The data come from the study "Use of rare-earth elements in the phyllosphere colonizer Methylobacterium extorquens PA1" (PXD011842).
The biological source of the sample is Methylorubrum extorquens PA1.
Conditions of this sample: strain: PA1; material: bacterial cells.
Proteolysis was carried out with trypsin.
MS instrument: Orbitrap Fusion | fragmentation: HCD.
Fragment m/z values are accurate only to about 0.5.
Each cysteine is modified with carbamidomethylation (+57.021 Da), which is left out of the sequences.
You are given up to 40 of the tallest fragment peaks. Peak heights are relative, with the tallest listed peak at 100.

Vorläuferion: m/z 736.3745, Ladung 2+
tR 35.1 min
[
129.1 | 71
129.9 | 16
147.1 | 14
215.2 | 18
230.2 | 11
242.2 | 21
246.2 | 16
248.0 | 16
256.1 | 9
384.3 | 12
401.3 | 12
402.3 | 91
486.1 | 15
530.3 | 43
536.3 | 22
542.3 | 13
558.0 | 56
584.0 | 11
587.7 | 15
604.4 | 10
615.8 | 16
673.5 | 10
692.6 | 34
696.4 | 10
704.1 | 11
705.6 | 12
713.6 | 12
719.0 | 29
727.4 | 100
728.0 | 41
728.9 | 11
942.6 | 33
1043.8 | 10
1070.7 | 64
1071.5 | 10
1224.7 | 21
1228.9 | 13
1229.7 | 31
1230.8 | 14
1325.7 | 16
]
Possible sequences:
1. ELDALREDGAPGTK (very high, 99%)
Modifications: none
Precursor mass error: +2.0 ppm
Share of listed intensity explained: 65%
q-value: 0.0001
Source protein: Adenylosuccinate synthetase (purA, B7L289)
Position in protein: 113-126
Observed mass: 1470.734 Da
Assigned peaks: 147.1 -> y1; 248.0 -> y2; 402.3 -> y4; 530.3 -> y6; 1043.8 -> y10; 558.0 -> y11^2+; 1229.7 -> y12; 542.3 -> b5; 942.6 -> b8; 1070.7 -> b10; 1224.7 -> b12; 1325.7 -> b13; 129.1 -> y1-H2O; 230.2 -> y2-H2O; 384.3 -> y4-H2O; 215.2 -> a2; 401.3 -> a4; 727.4 -> parent-H2O^2+; 1230.8 -> y12 13C